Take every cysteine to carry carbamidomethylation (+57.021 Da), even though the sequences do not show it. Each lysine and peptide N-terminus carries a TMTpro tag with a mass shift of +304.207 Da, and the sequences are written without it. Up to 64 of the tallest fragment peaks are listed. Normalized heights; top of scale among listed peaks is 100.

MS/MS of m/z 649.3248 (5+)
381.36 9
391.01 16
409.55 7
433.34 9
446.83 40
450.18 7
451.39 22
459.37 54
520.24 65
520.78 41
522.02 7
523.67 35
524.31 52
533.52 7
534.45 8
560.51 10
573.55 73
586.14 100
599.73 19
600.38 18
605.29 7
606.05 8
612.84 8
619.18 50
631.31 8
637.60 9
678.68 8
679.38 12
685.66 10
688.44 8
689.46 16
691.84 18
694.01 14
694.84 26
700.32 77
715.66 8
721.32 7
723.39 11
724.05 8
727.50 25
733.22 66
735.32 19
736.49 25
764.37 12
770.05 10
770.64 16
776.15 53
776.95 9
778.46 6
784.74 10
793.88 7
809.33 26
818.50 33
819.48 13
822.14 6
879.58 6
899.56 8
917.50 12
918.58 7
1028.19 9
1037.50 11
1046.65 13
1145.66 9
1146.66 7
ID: ALAEEVEVQDGPNDDGEMFMRPGK
Assignment confidence: firm, 99%
Modifications: only the fixed ones | Molecular formula: C126[13C]14H222N32[15N]4O47S2 | Calculated mass: 3241.5881 Da | Explained intensity: 58% | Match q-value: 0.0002 | Protein: Cytochrome c1, heme protein, mitochondrial (Cyc1, Q9D0M3) | Order not shown by the fragments: A1-A3, Q9-D10, P12-N13, D15-E17, P22-G23
Labelled peaks: 451.39 y(1), 605.29 y(3), 381.36 y(4)^2, 446.83 y(5)^2, 520.24 y(6)^2, 586.14 y(7)^2, 736.49 y(10)^2, 793.88 y(11)^2, 600.38 y(13)^3, 619.18 y(14)^3, 700.32 y(16)^3, 733.22 y(17)^3, 776.15 y(18)^3, 809.33 y(19)^3, 560.51 b(3), 689.46 b(4), 818.50 b(5), 917.50 b(6), 1046.65 b(7), 1145.66 b(8), 573.55 b(8)^2, 433.34 y(1)-H2O, 1028.19 b(17)-H2O^2, 819.48 b(5) 13C, 918.58 b(6) 13C, 1146.66 b(8) 13C

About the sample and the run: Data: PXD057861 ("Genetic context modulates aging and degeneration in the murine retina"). This sample is of Mus musculus origin. The proteins were cleaved with trypsin. These are CID spectra acquired on Orbitrap Eclipse. Fragment tolerance: 0.5 m/z.